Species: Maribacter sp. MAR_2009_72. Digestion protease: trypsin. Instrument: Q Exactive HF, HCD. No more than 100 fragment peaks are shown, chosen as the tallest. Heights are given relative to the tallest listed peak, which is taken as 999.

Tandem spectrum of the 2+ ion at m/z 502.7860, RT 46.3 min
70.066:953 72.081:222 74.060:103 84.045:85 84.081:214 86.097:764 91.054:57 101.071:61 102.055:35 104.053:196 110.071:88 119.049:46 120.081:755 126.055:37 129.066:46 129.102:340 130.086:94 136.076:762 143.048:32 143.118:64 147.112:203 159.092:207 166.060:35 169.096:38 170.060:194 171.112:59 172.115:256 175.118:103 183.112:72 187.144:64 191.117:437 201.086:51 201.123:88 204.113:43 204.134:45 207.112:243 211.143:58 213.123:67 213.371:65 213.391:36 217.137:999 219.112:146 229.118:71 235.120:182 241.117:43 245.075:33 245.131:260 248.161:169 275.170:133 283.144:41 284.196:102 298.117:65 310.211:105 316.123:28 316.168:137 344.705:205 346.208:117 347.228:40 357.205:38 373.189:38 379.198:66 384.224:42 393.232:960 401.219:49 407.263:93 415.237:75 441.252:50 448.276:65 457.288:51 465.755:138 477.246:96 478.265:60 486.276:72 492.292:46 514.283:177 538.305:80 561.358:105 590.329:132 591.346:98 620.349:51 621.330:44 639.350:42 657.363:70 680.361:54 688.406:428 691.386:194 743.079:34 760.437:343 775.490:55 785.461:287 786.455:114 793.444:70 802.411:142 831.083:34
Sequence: MIAVIMAAGK (prob. 99%)
PTMs: none
Molecular formula: C44H81N11O11S2
Calculated mass: 1003.5558 Da
Stretches of unproven order: M1-I2
Assigned peaks: 72.081 = immonium V, 84.081 = immonium K-NH3, 86.097 = immonium L/I, 104.053 = immonium M, 129.102 = y1-H2O, 130.086 = y1-NH3, 147.112 = y1, 204.134 = y2, 217.137 = a2, 245.131 = b2, 275.170 = y3, 284.196 = int(IAV), 316.168 = b3, 346.208 = y4, 415.237 = b4, 477.246 = y5, 590.329 = y6, 760.437 = y8